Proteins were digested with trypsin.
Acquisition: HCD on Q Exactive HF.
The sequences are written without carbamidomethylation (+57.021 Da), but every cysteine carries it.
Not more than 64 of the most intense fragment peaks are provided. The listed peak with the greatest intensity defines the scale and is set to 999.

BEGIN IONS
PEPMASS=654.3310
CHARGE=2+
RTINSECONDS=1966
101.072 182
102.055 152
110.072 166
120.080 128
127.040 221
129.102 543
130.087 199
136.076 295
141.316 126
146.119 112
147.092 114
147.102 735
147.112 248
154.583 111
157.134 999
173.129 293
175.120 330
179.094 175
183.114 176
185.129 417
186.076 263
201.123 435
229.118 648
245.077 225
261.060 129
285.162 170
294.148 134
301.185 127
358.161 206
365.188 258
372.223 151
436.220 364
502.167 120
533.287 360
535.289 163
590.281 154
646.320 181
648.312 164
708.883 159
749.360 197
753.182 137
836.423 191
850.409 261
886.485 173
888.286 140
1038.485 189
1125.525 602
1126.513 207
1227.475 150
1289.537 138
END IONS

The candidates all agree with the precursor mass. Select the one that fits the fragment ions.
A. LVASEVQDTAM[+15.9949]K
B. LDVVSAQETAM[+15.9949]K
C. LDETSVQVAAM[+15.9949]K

C
b and y ions matched to peaks: 3 for A, 4 for B and 7 for C.

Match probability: 99%
Ion assignments: 101.072 immonium Q, 102.055 immonium E, 129.102 y1-H2O+, 130.087 y1-NH3+, 147.112 y1+, 201.123 a2+, 229.118 b2+, 294.148 y2+, 301.185 y3-CH4SO+, 358.161 b3+, 365.188 y3+, 372.223 y4-CH4SO+, 436.220 y4+, 535.289 y5+, 646.320 y6-NH3+